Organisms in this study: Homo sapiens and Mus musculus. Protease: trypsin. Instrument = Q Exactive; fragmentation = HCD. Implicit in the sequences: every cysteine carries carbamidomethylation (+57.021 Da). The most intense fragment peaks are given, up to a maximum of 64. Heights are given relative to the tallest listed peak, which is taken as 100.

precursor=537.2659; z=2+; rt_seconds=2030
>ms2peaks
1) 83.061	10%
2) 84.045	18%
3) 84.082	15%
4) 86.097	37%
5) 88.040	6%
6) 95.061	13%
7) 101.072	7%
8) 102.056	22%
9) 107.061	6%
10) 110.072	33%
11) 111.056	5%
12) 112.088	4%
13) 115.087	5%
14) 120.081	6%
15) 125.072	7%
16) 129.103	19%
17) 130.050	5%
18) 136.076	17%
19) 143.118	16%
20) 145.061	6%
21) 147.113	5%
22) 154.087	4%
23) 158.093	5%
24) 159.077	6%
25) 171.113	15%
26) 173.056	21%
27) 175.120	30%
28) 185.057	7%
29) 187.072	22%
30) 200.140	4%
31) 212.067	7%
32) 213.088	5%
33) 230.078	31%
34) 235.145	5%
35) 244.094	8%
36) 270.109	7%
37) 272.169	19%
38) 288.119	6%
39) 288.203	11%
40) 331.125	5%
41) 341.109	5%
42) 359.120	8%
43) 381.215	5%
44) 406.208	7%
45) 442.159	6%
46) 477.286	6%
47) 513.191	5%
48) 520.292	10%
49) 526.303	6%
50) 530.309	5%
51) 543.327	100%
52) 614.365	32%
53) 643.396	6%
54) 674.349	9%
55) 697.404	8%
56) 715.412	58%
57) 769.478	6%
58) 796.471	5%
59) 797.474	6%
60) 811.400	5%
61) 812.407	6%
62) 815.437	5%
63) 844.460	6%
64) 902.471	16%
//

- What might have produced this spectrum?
  DGGQ[Deamidated]TAPASIR
Probability: 0.99

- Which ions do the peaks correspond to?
  543.327	y5
715.412	y7
86.097	imm(L/I)
614.365	y6
230.078	b3
175.120	y1
187.072	int(GQ[Deamidated])
173.056	b2
272.169	y5^2+
288.203	y2
359.120	b4
244.094	int(GGQ[Deamidated])
697.404	y7-H2O
270.109	int(GQ[Deamidated]T-H2O)
212.067	b3-H2O
145.061	a2
844.460	y8
288.119	int(GQ[Deamidated]T)
88.040	a1
526.303	y5-NH3
159.077	int(AS)
442.159	b5-H2O
331.125	a4
158.093	y1-NH3
341.109	b4-H2O
513.191	b6-H2O
112.088	imm(R-NH3)

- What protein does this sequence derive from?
  Gelsolin (Gsn, P13020, Mus musculus), residues 552 to 562.

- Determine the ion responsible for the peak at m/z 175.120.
  Peak at m/z 175.120, assigned y1: the last residue (R), charge 1+.

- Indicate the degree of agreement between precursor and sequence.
  Compared with the calculated m/z (537.2647), the error amounts to +2.2 ppm.

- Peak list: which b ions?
  b2, b3 and b4.